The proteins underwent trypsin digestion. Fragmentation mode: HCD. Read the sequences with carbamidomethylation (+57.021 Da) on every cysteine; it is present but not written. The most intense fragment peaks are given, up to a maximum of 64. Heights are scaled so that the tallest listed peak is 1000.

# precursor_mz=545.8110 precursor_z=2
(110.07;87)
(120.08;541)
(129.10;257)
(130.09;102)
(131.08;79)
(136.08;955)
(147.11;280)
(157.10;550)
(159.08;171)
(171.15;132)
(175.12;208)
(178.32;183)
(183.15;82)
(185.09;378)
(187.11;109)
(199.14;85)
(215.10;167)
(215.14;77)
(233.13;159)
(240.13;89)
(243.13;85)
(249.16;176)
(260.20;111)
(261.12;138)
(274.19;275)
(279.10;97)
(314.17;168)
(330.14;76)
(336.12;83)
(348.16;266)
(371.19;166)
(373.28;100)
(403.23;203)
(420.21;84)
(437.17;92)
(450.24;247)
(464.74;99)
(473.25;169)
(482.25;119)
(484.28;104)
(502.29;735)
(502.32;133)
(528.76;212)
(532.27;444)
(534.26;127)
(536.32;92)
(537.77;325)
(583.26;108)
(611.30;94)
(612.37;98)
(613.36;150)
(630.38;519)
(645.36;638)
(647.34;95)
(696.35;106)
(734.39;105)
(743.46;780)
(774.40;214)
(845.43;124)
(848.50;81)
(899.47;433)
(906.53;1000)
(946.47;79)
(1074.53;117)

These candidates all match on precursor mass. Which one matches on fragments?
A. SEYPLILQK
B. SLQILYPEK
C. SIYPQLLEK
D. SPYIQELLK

D fits best.

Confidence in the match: secure, 99%
Peak identities: y_1-H2O = 129.10, y_1-NH3 = 130.09, imm Y = 136.08, y_1 = 147.11, a_2 = 157.10, b_2 = 185.09, internal EL-CO = 215.14, internal PY-CO = 233.13, internal EL = 243.13, y_2 = 260.20, internal PY = 261.12, b_3-H2O = 330.14, b_3 = 348.16, internal IQE = 371.19, y_3 = 373.28, internal IQEL = 484.28, y_8++ = 502.29, y_4 = 502.32, internal YIQE = 534.26, y_5-H2O = 612.37, y_5-NH3 = 613.36, y_5 = 630.38, y_6 = 743.46, y_7 = 906.53
Probable co-eluting peptide: EGLTHHISAQFNAELEEVR (4+), giving y_1 = 175.12, y_2 = 274.19, y_3 = 403.23, y_4 = 532.27, y_5 = 645.36, y_6 = 774.40, y_7 = 845.43, b_9 = 946.47, b_10 = 1074.53